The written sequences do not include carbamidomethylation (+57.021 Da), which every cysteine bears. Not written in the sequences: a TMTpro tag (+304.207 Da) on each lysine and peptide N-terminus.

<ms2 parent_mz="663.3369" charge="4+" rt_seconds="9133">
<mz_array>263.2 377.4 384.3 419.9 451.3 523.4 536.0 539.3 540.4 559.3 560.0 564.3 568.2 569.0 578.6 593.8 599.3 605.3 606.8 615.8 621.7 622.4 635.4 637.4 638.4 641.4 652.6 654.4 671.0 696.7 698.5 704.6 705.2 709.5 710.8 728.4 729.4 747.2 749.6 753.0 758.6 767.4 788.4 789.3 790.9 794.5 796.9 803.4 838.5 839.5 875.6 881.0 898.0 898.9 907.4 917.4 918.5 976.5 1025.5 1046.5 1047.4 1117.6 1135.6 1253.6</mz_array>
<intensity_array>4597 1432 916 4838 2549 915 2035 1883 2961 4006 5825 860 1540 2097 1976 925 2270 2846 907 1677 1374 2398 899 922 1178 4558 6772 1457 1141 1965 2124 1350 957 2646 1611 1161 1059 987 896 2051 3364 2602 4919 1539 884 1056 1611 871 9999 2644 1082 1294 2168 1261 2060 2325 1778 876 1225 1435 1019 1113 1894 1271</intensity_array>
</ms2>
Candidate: YAIGEPTVPSTLAEEFTYNPF [near certain, 99%]
Elemental formula: C118[13C]7H181N23[15N]2O38
Backbone bonds with an ion: 12 of 20
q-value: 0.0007
Termini: one end was not made by the enzyme
Assignments:
ion	m/z
y2	263.2
b5++	419.9
b2	539.3
y4	540.4
y5	641.4
b3	652.6
b4	709.5
b12-H2O++	758.6
b12++	767.4
y6	788.4
y6 isotope	789.3
b5	838.5
b5 isotope	839.5
y7	917.4
y8	1046.5
y8 isotope	1047.4
y9	1117.6
b8	1135.6

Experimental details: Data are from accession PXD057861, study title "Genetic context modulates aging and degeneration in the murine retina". Sample source (organism): Mus musculus. Recorded for this sample: material: retina; mixed conditions: nine mouse strains at 4, 12 and 18 months, both sexes, plus pooled carrier channel. Proteins were subjected to digestion with trypsin. How were the spectra acquired? On Orbitrap Eclipse, using CID. Fragment masses are of low resolution, good to about 0.5 m/z.